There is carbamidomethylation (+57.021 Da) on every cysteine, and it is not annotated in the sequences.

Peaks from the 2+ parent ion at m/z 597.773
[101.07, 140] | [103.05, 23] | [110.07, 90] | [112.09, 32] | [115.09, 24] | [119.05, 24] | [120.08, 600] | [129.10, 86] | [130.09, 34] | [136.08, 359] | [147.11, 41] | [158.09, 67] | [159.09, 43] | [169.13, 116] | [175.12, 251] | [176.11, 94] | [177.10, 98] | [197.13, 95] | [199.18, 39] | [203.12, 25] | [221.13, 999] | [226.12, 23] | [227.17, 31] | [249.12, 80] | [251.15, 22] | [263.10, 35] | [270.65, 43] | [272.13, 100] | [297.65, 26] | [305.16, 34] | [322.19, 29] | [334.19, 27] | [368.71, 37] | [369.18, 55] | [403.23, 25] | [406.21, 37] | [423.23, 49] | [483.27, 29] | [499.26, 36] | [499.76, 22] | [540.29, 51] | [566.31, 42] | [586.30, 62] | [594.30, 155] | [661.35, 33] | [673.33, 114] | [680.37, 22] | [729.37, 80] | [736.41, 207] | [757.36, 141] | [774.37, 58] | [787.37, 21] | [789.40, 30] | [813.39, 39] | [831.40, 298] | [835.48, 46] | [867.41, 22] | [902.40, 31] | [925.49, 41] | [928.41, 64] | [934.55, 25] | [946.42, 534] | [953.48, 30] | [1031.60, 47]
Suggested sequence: TFDGTSYTFR
Confidence: secure
Modified residues: none | Share of listed intensity explained: 60% | Source protein: Mucin-5B (MUC5B, Q9HC84) | Species: Homo sapiens | Measured neutral mass: 1193.531 Da | Specificity: one end was not made by the enzyme
Explained peaks: a2 = 221.13, imm F = 120.08, y8 = 946.42, imm Y = 136.08, y7 = 831.40, y1 = 175.12, y5 = 673.33, b2 = 249.12, y1-NH3 = 158.09, y8-H2O = 928.41, y4 = 586.30, y6 = 774.37, y3 = 423.23, y7-H2O = 813.39, y3-NH3 = 406.21, internal FD = 263.10, y2-NH3 = 305.16, imm R-NH3 = 112.09, y2 = 322.19

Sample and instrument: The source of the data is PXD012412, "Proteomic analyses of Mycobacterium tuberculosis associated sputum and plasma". Species in the dataset: Mycobacterium tuberculosis and Homo sapiens. The peptides come from proteins digested with trypsin. Spectra from Q Exactive, fragmentation method HCD.